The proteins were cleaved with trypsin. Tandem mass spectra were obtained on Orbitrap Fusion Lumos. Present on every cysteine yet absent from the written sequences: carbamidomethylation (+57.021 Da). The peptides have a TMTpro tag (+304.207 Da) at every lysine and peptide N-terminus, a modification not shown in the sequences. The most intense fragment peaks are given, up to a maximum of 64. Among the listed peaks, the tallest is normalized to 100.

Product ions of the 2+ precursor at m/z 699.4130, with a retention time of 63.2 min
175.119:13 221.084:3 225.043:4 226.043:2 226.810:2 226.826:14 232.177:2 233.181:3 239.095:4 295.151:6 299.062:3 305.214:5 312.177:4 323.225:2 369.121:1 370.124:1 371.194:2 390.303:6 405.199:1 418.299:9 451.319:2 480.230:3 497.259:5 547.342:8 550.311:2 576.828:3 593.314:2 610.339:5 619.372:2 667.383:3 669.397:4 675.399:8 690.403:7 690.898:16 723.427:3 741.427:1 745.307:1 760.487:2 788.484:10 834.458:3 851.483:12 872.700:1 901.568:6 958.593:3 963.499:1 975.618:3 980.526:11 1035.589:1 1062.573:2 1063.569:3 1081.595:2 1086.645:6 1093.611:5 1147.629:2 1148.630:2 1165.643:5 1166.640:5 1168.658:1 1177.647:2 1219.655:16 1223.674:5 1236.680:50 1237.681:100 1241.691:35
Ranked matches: {"LEQILGQHR": 0.99}
Modified residues: only the fixed ones
Peaks accounted for:
175.119  y1 +R
312.177  y2 +H
497.259  y4 +GQ
610.339  y5 +L
723.427  y6 +I
851.483  y7 +Q
980.526  y8 +E
418.299  b1 +L
547.342  b2 +E
675.399  b3 +Q
788.484  b4 +I
901.568  b5 +L
958.593  b6 +G
1086.645  b7 +Q
295.151  y2-NH3
480.230  y4-NH3
593.314  y5-NH3
834.458  y7-NH3
963.499  y8-NH3
390.303  a1
760.487  a4
690.403  precursor-H2O++
690.898  precursor-NH3++
371.194  int. EQI
305.214  whole tag